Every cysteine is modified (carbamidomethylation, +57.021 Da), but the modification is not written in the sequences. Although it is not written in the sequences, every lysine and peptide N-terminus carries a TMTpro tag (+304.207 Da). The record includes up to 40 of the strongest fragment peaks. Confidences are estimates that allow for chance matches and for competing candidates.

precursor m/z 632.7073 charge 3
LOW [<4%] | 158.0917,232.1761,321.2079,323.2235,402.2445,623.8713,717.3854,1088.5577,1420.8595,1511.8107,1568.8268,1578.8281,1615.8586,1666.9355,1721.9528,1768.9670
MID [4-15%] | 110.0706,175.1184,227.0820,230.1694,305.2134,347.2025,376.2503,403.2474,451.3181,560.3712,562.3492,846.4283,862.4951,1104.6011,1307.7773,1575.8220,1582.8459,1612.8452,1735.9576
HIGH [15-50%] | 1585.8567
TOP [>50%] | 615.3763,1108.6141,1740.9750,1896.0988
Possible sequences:
1. AKLEEQIETAR	high
Modified residues: only the fixed ones | Molecular formula: C70[13C]14H144N18[15N]4O26 | Theoretical neutral mass: 1895.0973 Da | Error: +1.4 ppm | Matched intensity: 20% | Cleavages seen: 8 of 10 | Order taken from the database: L3-E4, T9-A10
Peak assignments: 158.09 y1-NH3, 175.12 y1, 305.21 cleaved tag, 347.20 y3, 376.25 b1, 717.39 y6, 846.43 y7, 1088.56 y9, 1307.78 b6, 1420.86 b7, 1896.10 parent

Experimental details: The digest was prepared with trypsin. Instrument: Orbitrap Exploris 480. The software merged each recognised isotope cluster into one peak at charge 1.